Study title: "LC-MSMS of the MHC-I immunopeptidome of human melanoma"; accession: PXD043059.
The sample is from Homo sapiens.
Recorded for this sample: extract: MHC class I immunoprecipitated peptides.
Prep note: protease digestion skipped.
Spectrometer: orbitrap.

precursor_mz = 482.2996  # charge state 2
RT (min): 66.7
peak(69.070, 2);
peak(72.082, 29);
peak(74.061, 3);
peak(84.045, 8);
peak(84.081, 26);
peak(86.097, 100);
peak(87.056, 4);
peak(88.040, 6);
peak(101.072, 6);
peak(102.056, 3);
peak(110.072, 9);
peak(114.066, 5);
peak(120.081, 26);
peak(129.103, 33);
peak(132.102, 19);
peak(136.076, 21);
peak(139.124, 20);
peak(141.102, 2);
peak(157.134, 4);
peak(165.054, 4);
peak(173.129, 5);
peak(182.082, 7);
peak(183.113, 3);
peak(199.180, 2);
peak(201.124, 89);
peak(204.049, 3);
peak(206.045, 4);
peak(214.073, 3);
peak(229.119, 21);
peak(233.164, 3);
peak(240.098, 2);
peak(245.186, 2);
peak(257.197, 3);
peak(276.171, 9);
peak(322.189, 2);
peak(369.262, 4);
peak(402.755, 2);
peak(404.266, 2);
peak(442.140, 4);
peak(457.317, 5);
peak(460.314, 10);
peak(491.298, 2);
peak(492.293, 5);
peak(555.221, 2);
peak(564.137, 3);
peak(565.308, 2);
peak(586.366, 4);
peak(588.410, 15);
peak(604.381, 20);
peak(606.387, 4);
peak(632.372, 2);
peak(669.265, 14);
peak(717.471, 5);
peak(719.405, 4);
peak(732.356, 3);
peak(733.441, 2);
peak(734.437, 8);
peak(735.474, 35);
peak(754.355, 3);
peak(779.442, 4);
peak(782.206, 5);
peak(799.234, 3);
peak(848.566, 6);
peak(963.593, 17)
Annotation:
| m/z | ion |
|---|---|
| 132.102 | y1 +L |
| 245.186 | y2 +L |
| 460.314 | y4 +KS |
| 588.410 | y5 +K |
| 735.474 | y6 +F |
| 848.566 | y7 +L |
| 229.119 | b2 +DL |
| 632.372 | b5 +FKK |
| 719.405 | b6 +S |
| 717.471 | y6-H2O |
| 88.040 | a1 |
| 201.124 | a2 |
| 604.381 | a5 |
| 963.593 | p |
| 257.197 | internal-KK |
| 276.171 | internal-FK |
| 404.266 | internal-FKK |
| 457.317 | internal-KKSL |
| 491.298 | internal-FKKS |
| 84.081 | immonium K-NH3 |
| 86.097 | immonium L/I |
| 120.081 | immonium F |
Best hit: DLFKKSLL
Assignment confidence: confident, 99%
Modifications: none
Elemental formula: C46H78N10O12
Theoretical neutral mass: 962.5801 Da
Explained intensity: 62%
Bonds covered: 7 of 7
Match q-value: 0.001
Protein: Sentrin-specific protease 5 (SENP5, Q96HI0)
Position in protein: 630-637
Organism: Homo sapiens
Observed mass: 962.585 Da
Stretches of unproven order: none